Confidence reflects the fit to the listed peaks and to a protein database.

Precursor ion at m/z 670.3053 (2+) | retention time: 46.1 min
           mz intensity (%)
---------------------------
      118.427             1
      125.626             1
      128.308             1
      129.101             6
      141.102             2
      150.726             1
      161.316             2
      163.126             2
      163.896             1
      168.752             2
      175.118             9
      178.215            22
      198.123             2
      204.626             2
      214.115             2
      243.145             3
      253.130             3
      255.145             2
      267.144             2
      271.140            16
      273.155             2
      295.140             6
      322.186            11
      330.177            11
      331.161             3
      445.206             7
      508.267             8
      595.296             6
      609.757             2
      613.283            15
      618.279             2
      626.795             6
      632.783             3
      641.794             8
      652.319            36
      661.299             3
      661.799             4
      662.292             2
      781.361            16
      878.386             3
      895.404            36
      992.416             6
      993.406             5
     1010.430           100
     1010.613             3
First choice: SK[+114.0429]DNEGSWFR, near certain
Modifications: a diglycine remnant of ubiquitin on K2
Chemical formula: C57H82N18O20
Error: +0.6 ppm
Intensity explained: 68%
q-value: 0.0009
Protein: Protein NipSnap homolog 1 (NIPSNAP1, Q9BPW8)
Location: 36-45
Protein's organism: Homo sapiens
Observed mass: 1338.596 Da
Peptide ends: one end was not made by the enzyme
Order not shown by the fragments: S1-K2
Fragment ions:
175.118 → y1
322.186 → y2
330.177 → b2
445.206 → b3
508.267 → y3
595.296 → y4
618.279 → y9-NH3++
652.319 → y5
661.299 → prec-H2O++
661.799 → prec-H2O++ iso1
781.361 → y6
878.386 → y7-NH3
895.404 → y7
992.416 → y8-H2O
993.406 → y8-NH3
1010.430 → y8

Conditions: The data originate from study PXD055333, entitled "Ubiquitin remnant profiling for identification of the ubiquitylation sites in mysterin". The sample was obtained from Homo sapiens. The sample: strain: HEK293T; material: cells; genotype: mysterin ATPase mutant (K2426A/K2775A) overexpression; extract: K-ε-GG ubiquitin remnant peptide enrichment. Peptides were produced with trypsin as the protease. Peptides were fragmented with HCD and the spectra were recorded on Orbitrap Fusion Lumos.